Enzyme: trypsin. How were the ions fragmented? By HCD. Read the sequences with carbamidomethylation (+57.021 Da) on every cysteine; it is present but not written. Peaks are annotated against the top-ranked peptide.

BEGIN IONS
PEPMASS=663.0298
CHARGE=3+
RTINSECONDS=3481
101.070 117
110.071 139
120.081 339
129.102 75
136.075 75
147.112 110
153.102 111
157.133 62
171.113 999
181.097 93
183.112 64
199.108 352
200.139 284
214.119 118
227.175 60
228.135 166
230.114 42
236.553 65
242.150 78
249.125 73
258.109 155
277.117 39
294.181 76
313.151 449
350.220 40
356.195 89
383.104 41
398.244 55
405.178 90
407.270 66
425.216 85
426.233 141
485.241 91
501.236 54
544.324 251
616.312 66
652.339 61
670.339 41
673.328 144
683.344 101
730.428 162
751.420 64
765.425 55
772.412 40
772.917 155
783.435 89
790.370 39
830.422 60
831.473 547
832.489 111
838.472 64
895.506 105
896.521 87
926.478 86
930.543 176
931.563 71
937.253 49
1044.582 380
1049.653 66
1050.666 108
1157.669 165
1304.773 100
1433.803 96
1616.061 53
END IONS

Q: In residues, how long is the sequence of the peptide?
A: It contains 17 residues.

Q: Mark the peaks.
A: 147.112 y1 +K | 294.181 y2 +F | 407.270 y3 +L | 544.324 y4 +H | 730.428 y6 +SV | 831.473 y7 +T | 930.543 y8 +V | 1044.582 y9 +N | 1157.669 y10 +L | 199.108 b2 +(ac)-GV | 313.151 b3 +N | 426.233 b4 +L | 683.344 b6 +QE | 129.102 y1-H2O | 772.412 y13-H2O++ | 772.917 y13-NH3++ | 181.097 b2-H2O | 171.113 a2 | 200.139 NL-CO internal | 214.119 VN internal | 228.135 NL internal | 230.114 QE-CO internal | 242.150 LQ internal | 249.125 EF-CO internal | 258.109 QE internal | 277.117 EF internal | 350.220 VHL internal | 356.195 NLQ internal | 405.178 QEF internal | 425.216 TSVH internal | 101.070 Imm-Q | 110.071 Imm-H | 120.081 Imm-F

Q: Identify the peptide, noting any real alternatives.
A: (ac)-GVNLQEFLNVTSVHLFK (99%)